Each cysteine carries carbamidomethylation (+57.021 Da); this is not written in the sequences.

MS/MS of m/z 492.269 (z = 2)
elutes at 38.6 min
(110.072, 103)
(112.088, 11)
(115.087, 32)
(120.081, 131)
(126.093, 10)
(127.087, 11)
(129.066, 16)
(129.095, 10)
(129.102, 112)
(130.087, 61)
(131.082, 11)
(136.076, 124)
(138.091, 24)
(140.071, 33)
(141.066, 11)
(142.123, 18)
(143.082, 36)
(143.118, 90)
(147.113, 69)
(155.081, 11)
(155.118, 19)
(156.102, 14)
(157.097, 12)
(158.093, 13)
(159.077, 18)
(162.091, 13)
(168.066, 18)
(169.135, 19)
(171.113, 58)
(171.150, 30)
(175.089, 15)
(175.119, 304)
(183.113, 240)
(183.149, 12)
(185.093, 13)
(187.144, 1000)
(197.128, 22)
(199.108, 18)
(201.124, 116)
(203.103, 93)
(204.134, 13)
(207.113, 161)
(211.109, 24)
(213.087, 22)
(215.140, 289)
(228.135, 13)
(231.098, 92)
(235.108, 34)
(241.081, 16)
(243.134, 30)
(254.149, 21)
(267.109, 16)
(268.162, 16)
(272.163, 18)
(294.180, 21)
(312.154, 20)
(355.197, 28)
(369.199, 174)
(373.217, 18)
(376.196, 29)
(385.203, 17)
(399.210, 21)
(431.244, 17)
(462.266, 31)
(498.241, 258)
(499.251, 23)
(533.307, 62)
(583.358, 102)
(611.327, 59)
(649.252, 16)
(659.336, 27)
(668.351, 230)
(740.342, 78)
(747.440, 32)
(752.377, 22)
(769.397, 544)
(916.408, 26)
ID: TLTGIEGHR, 99%
PTMs: none
Chemical formula: C41H70N14O14
Bonds covered: 6 of 8
Organism: Homo sapiens
Precursor neutral mass: 982.523 Da
Peak labels: {"110.072": "immonium H", "112.088": "immonium R-NH3", "131.082": "internal TG-CO", "141.066": "internal TG-H2O", "143.118": "internal GI-CO", "158.093": "y1-NH3", "159.077": "internal TG", "171.113": "internal GI", "175.119": "y1", "187.144": "a2", "197.128": "b2-H2O", "215.140": "b2", "243.134": "internal IE", "254.149": "internal LTG-H2O", "272.163": "internal LTG", "355.197": "b4-H2O", "369.199": "y3", "376.196": "y7-H2O(2+)", "385.203": "y7(2+)", "498.241": "y4", "611.327": "y5", "668.351": "y6", "752.377": "y7-NH3", "769.397": "y7"}

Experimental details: Taxonomy: Homo sapiens. Spectra were acquired by HCD fragmentation.